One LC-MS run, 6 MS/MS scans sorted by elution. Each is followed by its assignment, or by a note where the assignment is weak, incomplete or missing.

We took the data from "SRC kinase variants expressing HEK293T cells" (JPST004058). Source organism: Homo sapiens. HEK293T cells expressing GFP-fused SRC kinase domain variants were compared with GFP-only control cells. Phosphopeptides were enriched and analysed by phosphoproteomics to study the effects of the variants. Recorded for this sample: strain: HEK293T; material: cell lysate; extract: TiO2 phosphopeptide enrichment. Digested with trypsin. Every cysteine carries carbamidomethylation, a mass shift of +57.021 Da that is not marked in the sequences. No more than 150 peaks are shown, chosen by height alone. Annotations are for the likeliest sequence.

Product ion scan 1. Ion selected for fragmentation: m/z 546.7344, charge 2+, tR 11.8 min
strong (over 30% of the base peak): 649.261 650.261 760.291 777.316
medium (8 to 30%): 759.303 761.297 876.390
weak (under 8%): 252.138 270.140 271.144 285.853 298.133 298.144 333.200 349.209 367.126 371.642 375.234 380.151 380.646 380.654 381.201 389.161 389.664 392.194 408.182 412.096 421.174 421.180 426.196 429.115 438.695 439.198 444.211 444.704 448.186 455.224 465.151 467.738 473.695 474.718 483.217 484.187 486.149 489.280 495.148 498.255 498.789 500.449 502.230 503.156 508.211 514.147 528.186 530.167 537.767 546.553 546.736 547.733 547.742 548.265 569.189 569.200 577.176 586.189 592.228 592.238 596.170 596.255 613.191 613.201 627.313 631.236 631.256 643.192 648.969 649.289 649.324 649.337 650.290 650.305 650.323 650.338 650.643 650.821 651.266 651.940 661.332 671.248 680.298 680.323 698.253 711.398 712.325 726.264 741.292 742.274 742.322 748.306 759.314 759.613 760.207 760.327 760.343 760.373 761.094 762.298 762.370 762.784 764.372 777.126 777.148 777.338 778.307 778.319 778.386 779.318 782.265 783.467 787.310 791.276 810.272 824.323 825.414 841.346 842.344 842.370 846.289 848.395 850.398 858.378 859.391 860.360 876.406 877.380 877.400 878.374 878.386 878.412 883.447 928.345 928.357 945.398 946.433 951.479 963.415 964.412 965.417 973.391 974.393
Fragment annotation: 349.209 y3 | 592.238 y4 | 649.261 y5 | 777.316 y6 | 389.161 y6^2+ | 876.390 y7 | 438.695 y7^2+ | 963.415 y8 | 444.211 b4 | 631.256 y5-H2O | 759.303 y6-H2O | 760.291 y6-NH3 | 380.151 y6-H2O^2+ | 380.646 y6-NH3^2+ | 858.378 y7-H2O | 945.398 y8-H2O | 473.695 y8-NH3^2+ | 298.144 b3-H2O | 426.196 b4-H2O | 483.217 b5-H2O | 928.345 b8-H2O | 546.736 parent^2+ | 429.115 QGY[Phospho] internal | 503.156 GY[Phospho]TT internal | 528.186 VQGY[Phospho] internal | 530.167 QGY[Phospho]T internal | 389.664 y6^2+ M+1 | 778.319 y6 M+1 | 779.318 y6 M+2 | 877.400 y7 M+1 | 964.412 y8 M+1 | 965.417 y8 M+2
Candidate sequences:
  ESVQGY[Phospho]TTK - confident, 99%
Intensity explained: 51% | Bond coverage: 6 of 8 | Neutral mass: 1091.454 Da

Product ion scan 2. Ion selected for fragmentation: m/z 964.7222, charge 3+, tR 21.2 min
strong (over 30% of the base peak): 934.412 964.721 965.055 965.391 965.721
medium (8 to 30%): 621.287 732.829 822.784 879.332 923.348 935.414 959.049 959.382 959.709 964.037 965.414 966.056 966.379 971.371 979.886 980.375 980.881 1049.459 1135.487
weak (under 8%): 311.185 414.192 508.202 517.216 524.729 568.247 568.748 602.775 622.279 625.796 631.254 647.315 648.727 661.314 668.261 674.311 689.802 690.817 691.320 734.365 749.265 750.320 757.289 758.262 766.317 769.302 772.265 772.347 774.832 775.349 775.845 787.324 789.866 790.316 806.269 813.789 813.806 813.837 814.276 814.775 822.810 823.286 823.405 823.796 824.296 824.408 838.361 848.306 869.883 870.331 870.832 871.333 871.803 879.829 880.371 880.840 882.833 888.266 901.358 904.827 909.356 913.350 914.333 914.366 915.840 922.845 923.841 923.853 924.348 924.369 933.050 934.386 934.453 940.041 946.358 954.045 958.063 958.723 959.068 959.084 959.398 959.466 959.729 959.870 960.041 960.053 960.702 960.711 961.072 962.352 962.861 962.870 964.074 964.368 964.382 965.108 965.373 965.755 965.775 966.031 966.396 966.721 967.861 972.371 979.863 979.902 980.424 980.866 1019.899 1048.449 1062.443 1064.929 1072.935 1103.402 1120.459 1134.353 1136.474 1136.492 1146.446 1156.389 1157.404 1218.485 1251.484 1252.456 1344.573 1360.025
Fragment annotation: 621.287 y5 | 750.320 y6 | 934.412 y8 | 1048.449 y9 | 524.729 y9^2+ | 1135.487 y10 | 568.247 y10^2+ | 732.829 y13^2+ | 1062.443 y19^2+ | 311.185 b3 | 668.261 b5 | 769.302 b6 | 913.350 b8 | 1156.389 b9 | 758.262 b13^2+ | 822.784 b14^2+ | 879.332 b15^2+ | 922.845 b16^2+ | 979.863 b17^2+ | 1251.484 b22^2+ | 1360.025 y24-NH3^2+ | 648.727 b11-H2O^2+ | 749.265 b13-H2O^2+ | 813.789 b14-H2O^2+ | 814.276 b14-NH3^2+ | 870.331 b15-H2O^2+ | 914.333 b16-NH3^2+ | 971.371 b17-NH3^2+ | 1019.899 b18-NH3^2+ | 958.723 parent-H2O^3+ | 959.049 parent-NH3^3+ | 964.721 parent^3+ | 631.254 PSETES internal | 568.748 y10^2+ M+1 | 814.775 b14-NH3^2+ M+1 | 823.286 b14^2+ M+1 | 870.832 b15-H2O^2+ M+1 | 871.333 b15-H2O^2+ M+2 | 879.829 b15^2+ M+1 | 935.414 y8 M+1 | 959.382 parent-NH3^3+ M+1 | 959.709 parent-NH3^3+ M+2 | 960.041 parent-NH3^3+ M+3 | 965.055 parent^3+ M+1 | 965.391 parent^3+ M+2 | 965.721 parent^3+ M+3 | 1049.459 y9 M+1 | 1136.492 y10 M+1
Candidate sequences:
  RGPNY[Phospho]TSGY[Phospho]GTNSELSNPSETESER - probable, 95%
Intensity explained: 59% | Bond coverage: 14 of 24 | Neutral mass: 2891.145 Da

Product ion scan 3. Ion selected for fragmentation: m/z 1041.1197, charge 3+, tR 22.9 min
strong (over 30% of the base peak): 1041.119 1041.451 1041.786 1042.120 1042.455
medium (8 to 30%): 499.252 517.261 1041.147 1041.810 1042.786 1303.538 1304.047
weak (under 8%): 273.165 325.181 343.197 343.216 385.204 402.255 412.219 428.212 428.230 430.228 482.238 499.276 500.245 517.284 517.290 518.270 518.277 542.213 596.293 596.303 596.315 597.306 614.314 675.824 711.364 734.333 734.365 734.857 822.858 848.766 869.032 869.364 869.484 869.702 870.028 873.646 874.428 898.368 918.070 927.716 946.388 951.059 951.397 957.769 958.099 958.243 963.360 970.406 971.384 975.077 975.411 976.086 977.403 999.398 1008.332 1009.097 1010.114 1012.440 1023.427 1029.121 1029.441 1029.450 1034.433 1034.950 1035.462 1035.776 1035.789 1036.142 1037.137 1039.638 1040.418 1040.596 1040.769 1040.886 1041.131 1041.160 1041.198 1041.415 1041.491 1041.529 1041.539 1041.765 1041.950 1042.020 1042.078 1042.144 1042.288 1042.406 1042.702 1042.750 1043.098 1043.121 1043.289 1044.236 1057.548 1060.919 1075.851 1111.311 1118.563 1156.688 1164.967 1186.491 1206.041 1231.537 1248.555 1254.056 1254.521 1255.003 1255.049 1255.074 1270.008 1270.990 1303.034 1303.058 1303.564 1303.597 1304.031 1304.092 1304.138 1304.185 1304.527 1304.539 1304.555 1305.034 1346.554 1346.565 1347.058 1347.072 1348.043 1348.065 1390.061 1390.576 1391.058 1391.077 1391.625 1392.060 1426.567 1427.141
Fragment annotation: 1254.521 y21^2+ | 1303.034 y22^2+ | 1346.554 y23^2+ | 1390.061 y24^2+ | 343.197 b4 | 430.228 b5 | 517.261 b6 | 614.314 b7 | 711.364 b8 | 1254.056 y22-H3PO4^2+ | 325.181 b4-H2O | 412.219 b5-H2O | 499.252 b6-H2O | 596.303 b7-H2O | 1041.119 parent^3+ | 1303.538 y22^2+ M+1 | 1304.031 y22^2+ M+2 | 1347.058 y23^2+ M+1
Candidate sequences:
  SLAASSPPPCSQPSQCPEEKPQESS[Phospho]PMK - possible, 45%
  SLAASSPPPCSQPSQCPEEKPQES[Phospho]SPMK - unlikely, 10%
Localization is not certain.
Neutral mass: 3120.337 Da

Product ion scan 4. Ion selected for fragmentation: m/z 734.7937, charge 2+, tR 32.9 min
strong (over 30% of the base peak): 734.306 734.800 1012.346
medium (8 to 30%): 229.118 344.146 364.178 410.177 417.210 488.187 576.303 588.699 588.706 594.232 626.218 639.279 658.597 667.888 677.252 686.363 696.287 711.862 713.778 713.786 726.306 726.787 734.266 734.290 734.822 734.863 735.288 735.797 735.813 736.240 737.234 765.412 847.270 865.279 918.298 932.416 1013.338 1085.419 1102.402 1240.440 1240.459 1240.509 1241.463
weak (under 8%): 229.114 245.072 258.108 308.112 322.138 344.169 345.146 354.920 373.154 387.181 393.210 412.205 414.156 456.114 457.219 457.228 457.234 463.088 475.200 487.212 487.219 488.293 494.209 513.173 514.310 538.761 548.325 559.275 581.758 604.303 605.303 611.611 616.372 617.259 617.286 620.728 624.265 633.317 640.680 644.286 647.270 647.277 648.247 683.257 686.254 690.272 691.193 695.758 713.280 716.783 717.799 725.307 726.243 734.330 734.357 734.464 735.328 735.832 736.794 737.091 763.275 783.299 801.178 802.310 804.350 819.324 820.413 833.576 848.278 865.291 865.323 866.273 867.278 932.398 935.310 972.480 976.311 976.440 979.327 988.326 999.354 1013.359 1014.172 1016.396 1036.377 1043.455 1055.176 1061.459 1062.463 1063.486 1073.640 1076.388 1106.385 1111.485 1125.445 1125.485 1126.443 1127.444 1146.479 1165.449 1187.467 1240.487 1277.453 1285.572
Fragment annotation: 865.279 y6 | 1012.346 y7 | 1125.445 y8 | 1240.459 y9 | 620.728 y9^2+ | 229.118 b2 | 344.146 b3 | 457.228 b4 | 604.303 b5 | 475.200 y4-H2O | 847.270 y6-H2O | 576.303 a5 | 345.146 b3 M+1 | 605.303 b5 M+1 | 848.278 y6-H2O M+1 | 1126.443 y8 M+1 | 1127.444 y8 M+2
Candidate sequences:
  VEDLFEY[Phospho]EGCK - probable, 90%
Intensity explained: 15% | Bond coverage: 4 of 10 | Neutral mass: 1467.573 Da

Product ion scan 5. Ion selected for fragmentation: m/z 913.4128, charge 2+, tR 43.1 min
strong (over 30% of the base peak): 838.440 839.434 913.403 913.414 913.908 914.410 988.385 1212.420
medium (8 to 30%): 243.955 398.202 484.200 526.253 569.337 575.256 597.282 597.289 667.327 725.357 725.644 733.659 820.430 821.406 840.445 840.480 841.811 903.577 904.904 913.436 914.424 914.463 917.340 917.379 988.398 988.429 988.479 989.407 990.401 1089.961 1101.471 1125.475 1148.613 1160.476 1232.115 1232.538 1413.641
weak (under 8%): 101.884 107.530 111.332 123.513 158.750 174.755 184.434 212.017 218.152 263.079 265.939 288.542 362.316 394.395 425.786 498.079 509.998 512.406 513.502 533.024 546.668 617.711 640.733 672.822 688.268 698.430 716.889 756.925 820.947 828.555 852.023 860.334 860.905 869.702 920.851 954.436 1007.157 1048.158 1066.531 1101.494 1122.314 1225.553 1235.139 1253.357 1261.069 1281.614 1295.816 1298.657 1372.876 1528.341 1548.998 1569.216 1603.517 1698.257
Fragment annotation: 988.398 y7 | 1101.471 y8 | 1413.641 y11 | 484.200 b5 | 597.289 b6 | 725.357 b7 | 838.440 b8 | 1066.531 b10 | 820.430 b8-H2O | 821.406 b8-NH3 | 904.904 parent-NH3^2+ | 913.414 parent^2+ | 989.407 y7 M+1
Candidate sequences:
  DPAEALQLPMDY[Phospho]VQR - probable, 90%
Intensity explained: 23% | Bond coverage: 6 of 14 | Neutral mass: 1824.811 Da

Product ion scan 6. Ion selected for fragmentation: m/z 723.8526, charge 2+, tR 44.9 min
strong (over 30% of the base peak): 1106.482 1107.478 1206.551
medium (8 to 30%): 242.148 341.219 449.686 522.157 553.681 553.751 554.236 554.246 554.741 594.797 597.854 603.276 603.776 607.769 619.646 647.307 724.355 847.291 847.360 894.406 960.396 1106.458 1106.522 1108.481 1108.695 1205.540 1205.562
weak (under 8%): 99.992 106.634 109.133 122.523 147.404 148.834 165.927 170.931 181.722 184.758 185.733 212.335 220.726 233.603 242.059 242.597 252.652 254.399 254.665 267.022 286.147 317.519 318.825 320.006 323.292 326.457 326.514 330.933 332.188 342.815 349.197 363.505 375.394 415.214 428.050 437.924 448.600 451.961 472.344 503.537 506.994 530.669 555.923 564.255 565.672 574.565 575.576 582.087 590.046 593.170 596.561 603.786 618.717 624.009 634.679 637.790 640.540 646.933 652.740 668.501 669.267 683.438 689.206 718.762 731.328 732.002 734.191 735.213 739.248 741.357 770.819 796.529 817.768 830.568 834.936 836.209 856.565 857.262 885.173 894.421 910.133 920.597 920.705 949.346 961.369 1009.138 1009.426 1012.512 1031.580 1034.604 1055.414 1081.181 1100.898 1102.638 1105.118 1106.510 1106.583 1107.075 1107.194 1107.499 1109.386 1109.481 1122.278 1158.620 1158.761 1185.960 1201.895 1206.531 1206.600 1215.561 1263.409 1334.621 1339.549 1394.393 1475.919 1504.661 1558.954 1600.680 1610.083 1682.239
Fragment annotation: 731.328 y5 | 894.406 y6 | 1009.426 y7 | 1106.482 y8 | 553.751 y8^2+ | 1205.540 y9 | 603.276 y9^2+ | 242.148 b2 | 341.219 b3 | 847.291 PDYY[Phospho]DI internal | 603.776 y9^2+ M+1
Candidate sequences:
  IQVPDYY[Phospho]DIIK - probable, 95%
  IQVPDY[Phospho]YDIIK - unlikely, 5%
Localization is not certain.
Intensity explained: 27% | Bond coverage: 5 of 10 | Neutral mass: 1445.691 Da